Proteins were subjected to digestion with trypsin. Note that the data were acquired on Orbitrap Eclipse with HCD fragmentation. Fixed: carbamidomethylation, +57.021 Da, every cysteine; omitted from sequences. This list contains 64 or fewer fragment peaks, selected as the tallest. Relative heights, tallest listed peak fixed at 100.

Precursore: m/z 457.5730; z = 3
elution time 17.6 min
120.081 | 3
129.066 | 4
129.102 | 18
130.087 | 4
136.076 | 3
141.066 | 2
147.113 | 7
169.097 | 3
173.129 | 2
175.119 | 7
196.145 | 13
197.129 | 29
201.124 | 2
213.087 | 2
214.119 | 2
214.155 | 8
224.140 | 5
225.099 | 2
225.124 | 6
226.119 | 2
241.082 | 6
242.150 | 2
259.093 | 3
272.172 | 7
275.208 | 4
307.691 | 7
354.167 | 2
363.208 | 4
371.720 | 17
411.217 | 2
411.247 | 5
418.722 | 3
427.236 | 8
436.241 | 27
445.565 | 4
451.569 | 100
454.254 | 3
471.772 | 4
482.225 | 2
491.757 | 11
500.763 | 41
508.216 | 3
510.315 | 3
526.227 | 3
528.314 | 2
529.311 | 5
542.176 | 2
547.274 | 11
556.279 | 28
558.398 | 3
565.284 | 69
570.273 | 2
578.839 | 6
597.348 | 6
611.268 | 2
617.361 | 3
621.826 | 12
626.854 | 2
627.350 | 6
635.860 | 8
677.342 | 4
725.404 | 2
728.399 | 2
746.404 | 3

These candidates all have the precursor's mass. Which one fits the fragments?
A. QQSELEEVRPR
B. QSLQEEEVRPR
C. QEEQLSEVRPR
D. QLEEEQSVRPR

Answer: D
The b and y ions that match come to 3 for A, 3 for B, 3 for C and 9 for D.

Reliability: 0.99
Annotation: 451.569 = precursor-H2O+++, 565.284 = y9++, 500.763 = y8++, 556.279 = y9-H2O++, 436.241 = y7++, 371.720 = y6++, 621.826 = y10++, 491.757 = y8-H2O++, 427.236 = y7-H2O++, 214.155 = a2, 307.691 = y5++, 175.119 = y1, 272.172 = y2, 597.348 = y5-NH3, 225.124 = b2-NH3, 241.082 = int. EE-H2O, 224.140 = b2-H2O, 411.247 = y3-NH3, 363.208 = y6-NH3++, 259.093 = int. EE, 510.315 = y4-NH3, 611.268 = b5-H2O, 482.225 = b4-H2O, 354.167 = b3-NH3, 725.404 = y6-NH3, 242.150 = b2